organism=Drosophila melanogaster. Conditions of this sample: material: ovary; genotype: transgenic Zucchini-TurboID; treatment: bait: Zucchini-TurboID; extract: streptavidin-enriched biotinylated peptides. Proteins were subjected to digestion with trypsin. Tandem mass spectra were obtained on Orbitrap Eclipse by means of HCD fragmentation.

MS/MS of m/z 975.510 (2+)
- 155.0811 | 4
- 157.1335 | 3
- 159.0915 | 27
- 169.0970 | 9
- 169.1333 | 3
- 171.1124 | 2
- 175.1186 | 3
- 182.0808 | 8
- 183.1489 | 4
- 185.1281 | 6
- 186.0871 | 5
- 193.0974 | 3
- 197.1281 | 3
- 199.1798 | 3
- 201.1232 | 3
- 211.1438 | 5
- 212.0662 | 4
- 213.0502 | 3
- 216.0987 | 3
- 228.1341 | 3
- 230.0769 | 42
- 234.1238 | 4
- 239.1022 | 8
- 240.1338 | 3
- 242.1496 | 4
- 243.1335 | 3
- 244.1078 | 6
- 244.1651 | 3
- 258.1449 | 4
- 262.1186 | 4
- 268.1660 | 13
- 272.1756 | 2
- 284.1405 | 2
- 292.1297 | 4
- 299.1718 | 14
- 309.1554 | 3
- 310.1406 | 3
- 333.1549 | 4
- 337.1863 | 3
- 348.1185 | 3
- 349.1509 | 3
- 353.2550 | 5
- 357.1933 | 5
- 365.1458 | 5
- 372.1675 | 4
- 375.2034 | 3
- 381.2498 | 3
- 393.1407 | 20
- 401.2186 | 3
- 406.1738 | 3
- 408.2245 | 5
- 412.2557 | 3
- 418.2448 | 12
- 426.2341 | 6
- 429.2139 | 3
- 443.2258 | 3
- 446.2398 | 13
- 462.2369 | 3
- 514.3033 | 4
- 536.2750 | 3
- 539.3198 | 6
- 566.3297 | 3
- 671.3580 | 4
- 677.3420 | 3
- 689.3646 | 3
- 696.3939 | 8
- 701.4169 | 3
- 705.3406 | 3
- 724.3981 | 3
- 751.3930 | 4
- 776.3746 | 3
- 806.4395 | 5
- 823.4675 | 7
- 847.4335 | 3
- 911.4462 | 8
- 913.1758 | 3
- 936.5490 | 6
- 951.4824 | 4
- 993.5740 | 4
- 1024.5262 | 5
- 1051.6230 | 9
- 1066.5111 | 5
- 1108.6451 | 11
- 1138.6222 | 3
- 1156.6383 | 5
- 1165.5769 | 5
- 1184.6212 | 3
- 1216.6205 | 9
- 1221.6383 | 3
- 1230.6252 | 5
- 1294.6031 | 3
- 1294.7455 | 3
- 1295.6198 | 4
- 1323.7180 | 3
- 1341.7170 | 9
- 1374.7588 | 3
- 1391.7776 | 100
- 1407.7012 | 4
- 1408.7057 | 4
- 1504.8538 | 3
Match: GPLINASAVLGYQGWLAGY
Estimated confidence: very strong
Modifications: none
Formula: C92H136N22O25
Calculated monoisotopic mass: 1949.0047 Da
Intensity explained: 20%
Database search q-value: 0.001
Order not fixed by the main ion series: G1-P2, N5-A6, S7-A8, Q13-G14, W15-L16
Fragment annotation:
155.0811,b2
159.0915,immonium W
182.0808,y1
239.1022,y2
268.1660,b3
292.1297,y3-H2O
310.1406,y3
353.2550,a4
381.2498,b4
566.3297,b6
724.3981,b8
806.4395,b9-NH3
823.4675,b9
936.5490,b10
993.5740,b11
1138.6222,b12-H2O
1156.6383,b12
1323.7180,b14-H2O
1341.7170,b14